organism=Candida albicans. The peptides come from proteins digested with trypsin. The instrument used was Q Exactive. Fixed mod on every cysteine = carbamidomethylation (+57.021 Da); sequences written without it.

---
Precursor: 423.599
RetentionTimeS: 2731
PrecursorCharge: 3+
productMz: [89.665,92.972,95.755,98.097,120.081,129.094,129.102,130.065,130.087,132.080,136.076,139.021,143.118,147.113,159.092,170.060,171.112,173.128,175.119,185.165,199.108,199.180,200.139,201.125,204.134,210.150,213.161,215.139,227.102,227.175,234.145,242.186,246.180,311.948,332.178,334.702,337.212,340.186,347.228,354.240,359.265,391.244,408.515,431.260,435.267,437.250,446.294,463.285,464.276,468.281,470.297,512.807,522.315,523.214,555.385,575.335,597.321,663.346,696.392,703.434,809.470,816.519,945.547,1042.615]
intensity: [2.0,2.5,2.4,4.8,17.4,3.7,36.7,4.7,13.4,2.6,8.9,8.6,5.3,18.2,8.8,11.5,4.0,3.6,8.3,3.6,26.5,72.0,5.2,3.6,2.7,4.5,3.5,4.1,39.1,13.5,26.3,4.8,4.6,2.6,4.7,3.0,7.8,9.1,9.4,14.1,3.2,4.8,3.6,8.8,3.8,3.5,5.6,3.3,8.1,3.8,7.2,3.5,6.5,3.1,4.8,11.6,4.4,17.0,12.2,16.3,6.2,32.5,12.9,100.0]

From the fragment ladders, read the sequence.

Precursor record: m/z 423.599 | charge 3+ | neutral mass 1267.775 Da.

With water plus a proton (19.018) as the starting point, the y ladder from the C-terminus reads:
y1 147.113: +128.095 = K
y2 234.145: +87.032 = S
y3 347.228: +113.083 = L/I
y4 446.294: +99.066 = V
y5 575.335: +129.041 = E
y6 703.434: +128.099 = K
y7 816.519: +113.085 = L/I
y9 1042.615: +226.096 = a gap (could be E + P, in either order)
From the last y ion to the whole peptide (MH+): 226.17 = a mass that would fit L/I + L/I

What the steps support is {226.17}{226.096}LKEVLSK; they leave the rest open. Any L could be I.

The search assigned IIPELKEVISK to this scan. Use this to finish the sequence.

II accounts for the 226.17 gap (calc. 226.168).
PE accounts for the 226.096 gap (calc. 226.095).
Peptide mass: 1267.775 Da (calculated).

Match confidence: firm
Peak annotations: 129.102 y1-H2O+, 130.087 y1-NH3+, 147.113 y1+, 173.128 internal IS-CO, 185.165 internal VI-CO, 199.108 internal PE-CO, 199.180 a2+, 201.125 internal IS, 213.161 internal VI, 215.139 y4-NH3++, 227.102 internal PE, 227.175 b2+, 234.145 y2+, 242.186 internal LK, 340.186 internal IPE, 347.228 y3+, 446.294 y4+, 464.276 y8-H2O++, 468.281 internal PELK, 470.297 internal LKEV, 512.807 y9-H2O++, 575.335 y5+, 597.321 internal PELKE, 696.392 internal PELKEV, 703.434 y6+, 816.519 y7+, 1042.615 y9+